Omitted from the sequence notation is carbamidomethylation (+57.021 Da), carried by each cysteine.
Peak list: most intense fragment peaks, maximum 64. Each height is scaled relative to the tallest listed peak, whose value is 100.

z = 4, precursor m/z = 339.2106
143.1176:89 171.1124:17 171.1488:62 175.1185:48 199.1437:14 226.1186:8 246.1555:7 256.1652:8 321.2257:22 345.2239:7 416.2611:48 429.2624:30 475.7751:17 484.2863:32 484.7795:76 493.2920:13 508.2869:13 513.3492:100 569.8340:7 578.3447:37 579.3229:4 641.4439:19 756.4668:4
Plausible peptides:
* VVGLQTDKPLKR [0.99]
Modified residues: none
Theoretical neutral mass: 1352.8140 Da
Matched intensity: 85%
Bond coverage: 8 of 11
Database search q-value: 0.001
Observed mass: 1352.813 Da
Order not shown by the fragments: P9-K11
Matched peaks:
  143.1176 internal-GL-CO
  171.1124 internal-GL
  171.1488 a(2)
  175.1185 y(1)
  199.1437 b(2)
  256.1652 b(3)
  321.2257 y(5)^2
  429.2624 y(7)^2
  484.2863 y(8)-H2O^2
  484.7795 y(8)-NH3^2
  493.2920 y(8)^2
  513.3492 y(4)
  569.8340 y(10)-NH3^2
  578.3447 y(10)^2
  641.4439 y(5)
  756.4668 y(6)

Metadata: Digestion: trypsin. The instrument used was Q Exactive HF.